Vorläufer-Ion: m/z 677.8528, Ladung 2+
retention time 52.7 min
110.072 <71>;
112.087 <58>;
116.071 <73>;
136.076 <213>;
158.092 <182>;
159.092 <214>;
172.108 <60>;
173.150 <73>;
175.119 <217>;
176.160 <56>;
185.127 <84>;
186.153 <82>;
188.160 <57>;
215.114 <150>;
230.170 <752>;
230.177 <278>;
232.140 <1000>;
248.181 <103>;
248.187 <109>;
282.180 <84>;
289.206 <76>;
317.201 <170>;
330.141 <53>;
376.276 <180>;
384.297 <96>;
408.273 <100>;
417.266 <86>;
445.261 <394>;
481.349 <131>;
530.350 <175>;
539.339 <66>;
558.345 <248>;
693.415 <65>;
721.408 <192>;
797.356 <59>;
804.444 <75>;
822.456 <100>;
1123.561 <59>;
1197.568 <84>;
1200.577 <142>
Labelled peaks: imm. R-NH3 112.087; imm. Y 136.076; y1-NH3 158.092; imm. W 159.092; y1 175.119; y2-NH3 215.114; intact tag 230.170; y2 232.140; a1 289.206; b1 317.201; y3-NH3 330.141; a2 417.266; b2 445.261; a3 530.350; b3 558.345; a4 693.415; b4 721.408; y6 797.356; b5-H2O 804.444; b5 822.456; b7 1123.561
Hits:
  [TMT6plex]-SQIYTWDGR (99%)
Mods: a TMT 6/10/11-plex tag on the N-terminus
Molecular formula: C58[13C]4H92N15[15N]O18
Calculated monoisotopic mass: 1353.6880 Da
Mass error: +2.2 ppm
Intensity explained: 70%
Backbone bonds with an ion: 7 of 8
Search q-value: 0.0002
Protein: Cap-specific mRNA (nucleoside-2'-O-)-methyltransferase 1 (CMTR1, Q8N1G2)
Neutral mass: 1353.691 Da
Residues the ladder does not order: W6-D7

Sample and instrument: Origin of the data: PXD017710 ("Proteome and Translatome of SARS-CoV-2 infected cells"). The analysed material came from Homo sapiens. For digestion, trypsin was used. Note that the data were acquired on Q Exactive HF with HCD fragmentation.